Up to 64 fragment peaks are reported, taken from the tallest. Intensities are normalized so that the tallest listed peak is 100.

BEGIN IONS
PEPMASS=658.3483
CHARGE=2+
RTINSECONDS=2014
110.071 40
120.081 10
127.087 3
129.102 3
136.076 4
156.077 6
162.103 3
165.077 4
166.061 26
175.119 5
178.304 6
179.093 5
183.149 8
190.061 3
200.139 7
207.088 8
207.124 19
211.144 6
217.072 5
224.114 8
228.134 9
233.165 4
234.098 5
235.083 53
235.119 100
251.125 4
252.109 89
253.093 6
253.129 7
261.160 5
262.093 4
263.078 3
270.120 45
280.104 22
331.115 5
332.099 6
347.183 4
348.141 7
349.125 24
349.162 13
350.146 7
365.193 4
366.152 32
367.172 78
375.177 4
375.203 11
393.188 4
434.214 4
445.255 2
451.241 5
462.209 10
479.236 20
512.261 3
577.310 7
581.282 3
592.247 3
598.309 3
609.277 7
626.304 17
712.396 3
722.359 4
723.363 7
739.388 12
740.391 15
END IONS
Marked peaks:
110.071 → Imm-H
120.081 → Imm-F
183.149 → internal IP-CO
200.139 → internal NI-CO
207.124 → internal PH-CO
211.144 → internal IP
224.114 → a2
228.134 → internal NI
233.165 → internal IF-CO
234.098 → b2-H2O
235.083 → b2-NH3
235.119 → internal PH
252.109 → b2
253.093 → y2-NH3
261.160 → internal IF
270.120 → y2
348.141 → b3-H2O
349.125 → b3-NH3
349.162 → y3-H2O
350.146 → y3-NH3
365.193 → internal HNI
366.152 → b3
367.172 → y3
375.203 → internal NIF
445.255 → internal PIPH
451.241 → a4
462.209 → b4-NH3
479.236 → b4
512.261 → internal HNIF
577.310 → y5
598.309 → a5
609.277 → b5-NH3
626.304 → b5
722.359 → b6-NH3
739.388 → b6
Leading candidate: NHNIFIPIPHN (almost certain)
Modified residues: none; Chemical formula: C61H90N18O15; Intensity explained: 79%; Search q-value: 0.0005; Precursor neutral mass: 1314.682 Da; Termini: one end was not made by the enzyme; Stretches of unproven order: N1-H2, P7-I8, H10-N11

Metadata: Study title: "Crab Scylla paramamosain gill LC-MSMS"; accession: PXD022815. The analysed material came from Scylla paramamosain. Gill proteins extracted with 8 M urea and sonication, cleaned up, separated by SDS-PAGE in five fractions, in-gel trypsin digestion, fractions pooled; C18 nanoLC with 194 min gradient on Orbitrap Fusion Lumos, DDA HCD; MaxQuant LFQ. Proteolysis: trypsin. Run on Orbitrap Fusion Lumos, fragmented with HCD.